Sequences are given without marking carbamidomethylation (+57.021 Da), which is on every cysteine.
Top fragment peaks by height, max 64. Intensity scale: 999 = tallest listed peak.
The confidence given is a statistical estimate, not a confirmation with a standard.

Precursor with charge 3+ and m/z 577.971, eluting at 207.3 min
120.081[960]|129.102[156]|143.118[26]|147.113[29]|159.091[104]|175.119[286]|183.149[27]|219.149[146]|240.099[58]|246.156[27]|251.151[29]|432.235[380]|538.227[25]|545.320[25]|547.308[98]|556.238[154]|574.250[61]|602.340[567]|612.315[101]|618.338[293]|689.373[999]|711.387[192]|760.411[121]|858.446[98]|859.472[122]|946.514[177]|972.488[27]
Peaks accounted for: {"175.119": "y1", "246.156": "y2", "432.235": "y3", "545.320": "y4", "602.340": "y5", "689.373": "y6", "760.411": "y7", "612.315": "b5", "711.387": "b6", "858.446": "b7", "972.488": "b8", "219.149": "a2", "251.151": "LH internal", "120.081": "immonium F", "159.091": "immonium W"}
Assignment: FVLHDVFNASGLWAR (confidence 0.99)
PTMs: none; Formula: C82H118N22O20; Theoretical neutral mass: 1730.8893 Da; Share of listed intensity explained: 77%; Protein match: 3-methylmercaptopropionyl-CoA dehydrogenase (PP_3554, Q88H11); Precursor neutral mass: 1730.891 Da; Order taken from the database: F1-D5

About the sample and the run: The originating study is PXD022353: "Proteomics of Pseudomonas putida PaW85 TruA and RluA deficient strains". Biological source: Pseudomonas putida KT2440. Sample details: strain: PaW85 (KT2440 isogenic); material: whole cells; genotype: rluA deletion; medium: M9 glucose + casamino acids; time: mid-log phase. The proteins underwent trypsin digestion. Instrument used: LTQ Orbitrap XL.